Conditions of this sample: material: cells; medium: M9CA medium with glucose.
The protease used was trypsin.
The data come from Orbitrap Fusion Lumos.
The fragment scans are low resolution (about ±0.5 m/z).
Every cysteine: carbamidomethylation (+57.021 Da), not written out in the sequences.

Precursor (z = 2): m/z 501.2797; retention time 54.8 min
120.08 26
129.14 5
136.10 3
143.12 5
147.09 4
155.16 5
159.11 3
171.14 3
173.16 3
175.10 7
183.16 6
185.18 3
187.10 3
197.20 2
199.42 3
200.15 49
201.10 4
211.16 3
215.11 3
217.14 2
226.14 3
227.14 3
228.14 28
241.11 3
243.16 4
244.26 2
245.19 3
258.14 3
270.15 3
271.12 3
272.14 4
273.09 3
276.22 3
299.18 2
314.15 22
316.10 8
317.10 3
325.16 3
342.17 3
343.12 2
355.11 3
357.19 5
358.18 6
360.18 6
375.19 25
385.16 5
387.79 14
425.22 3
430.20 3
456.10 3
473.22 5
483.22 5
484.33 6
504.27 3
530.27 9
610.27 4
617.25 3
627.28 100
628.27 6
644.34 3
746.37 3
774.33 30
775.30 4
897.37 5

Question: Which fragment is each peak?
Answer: 175.10 -> y1; 360.18 -> y3; 473.22 -> y4; 530.27 -> y5; 627.28 -> y6; 314.15 -> y6^2; 774.33 -> y7; 387.79 -> y7^2; 228.14 -> b2; 375.19 -> b3; 342.17 -> y3-H2O; 610.27 -> y6-NH3; 211.16 -> b2-NH3; 357.19 -> b3-H2O; 358.18 -> b3-NH3; 200.15 -> a2; 120.08 -> immonium F; 628.27 -> y6 13C; 775.30 -> y7 13C

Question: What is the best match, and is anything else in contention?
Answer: {"NLFPGIGQR": "99%"}